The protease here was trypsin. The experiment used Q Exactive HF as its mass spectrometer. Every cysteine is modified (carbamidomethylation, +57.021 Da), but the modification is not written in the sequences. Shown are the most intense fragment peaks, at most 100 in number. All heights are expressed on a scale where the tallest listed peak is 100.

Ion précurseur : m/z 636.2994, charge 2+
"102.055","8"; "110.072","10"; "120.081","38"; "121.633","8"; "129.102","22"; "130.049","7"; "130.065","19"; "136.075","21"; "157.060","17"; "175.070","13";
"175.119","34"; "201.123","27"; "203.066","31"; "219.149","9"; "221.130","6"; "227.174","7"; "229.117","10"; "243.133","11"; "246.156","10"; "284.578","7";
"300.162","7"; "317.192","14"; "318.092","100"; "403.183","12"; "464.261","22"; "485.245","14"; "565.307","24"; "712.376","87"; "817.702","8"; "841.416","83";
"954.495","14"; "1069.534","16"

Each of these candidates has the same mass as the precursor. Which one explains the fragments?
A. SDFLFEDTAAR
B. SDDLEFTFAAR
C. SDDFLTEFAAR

B, that is, SDDLEFTFAAR. Count of matched b and y ions: 5 for A, 11 for B and 8 for C.

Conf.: 0.99
Assignments: b3 = 318.092, y6 = 712.376, y7 = 841.416, immonium F = 120.081, y1 = 175.119, b2 = 203.066, DL-CO internal = 201.123, y5 = 565.307, y4 = 464.261, y9 = 1069.534, y8 = 954.495, y3 = 317.192, a2 = 175.070, LE internal = 243.133, DL internal = 229.117, y2 = 246.156, immonium E = 102.055, y3-NH3 = 300.162